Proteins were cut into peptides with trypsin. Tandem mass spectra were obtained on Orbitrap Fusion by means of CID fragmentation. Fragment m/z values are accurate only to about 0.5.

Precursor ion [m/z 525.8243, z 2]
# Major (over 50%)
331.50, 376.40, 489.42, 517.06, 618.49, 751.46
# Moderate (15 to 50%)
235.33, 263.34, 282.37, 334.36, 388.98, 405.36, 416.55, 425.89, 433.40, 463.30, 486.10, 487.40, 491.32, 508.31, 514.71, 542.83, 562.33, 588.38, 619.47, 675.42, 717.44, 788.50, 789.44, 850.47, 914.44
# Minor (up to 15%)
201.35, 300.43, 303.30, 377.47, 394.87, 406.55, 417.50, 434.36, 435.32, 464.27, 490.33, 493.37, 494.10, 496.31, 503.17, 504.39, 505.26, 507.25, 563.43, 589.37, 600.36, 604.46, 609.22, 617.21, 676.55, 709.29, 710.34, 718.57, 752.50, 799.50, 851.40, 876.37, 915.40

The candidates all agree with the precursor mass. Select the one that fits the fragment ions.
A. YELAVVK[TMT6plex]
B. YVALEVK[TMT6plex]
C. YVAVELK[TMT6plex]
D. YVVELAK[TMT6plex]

C: YVAVELK[TMT6plex].

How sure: 95%
Assignments:
376.40 → y(1)
489.42 → y(2)
618.49 → y(3)
717.44 → y(4)
788.50 → y(5)
394.87 → y(5)++
263.34 → b(2)
334.36 → b(3)
433.40 → b(4)
562.33 → b(5)
675.42 → b(6)
235.33 → a(2)
517.06 → p-H2O++
377.47 → y(1) iso1
434.36 → b(4) iso1
490.33 → y(2) iso1
563.43 → b(5) iso1
619.47 → y(3) iso1
676.55 → b(6) iso1
718.57 → y(4) iso1
789.44 → y(5) iso1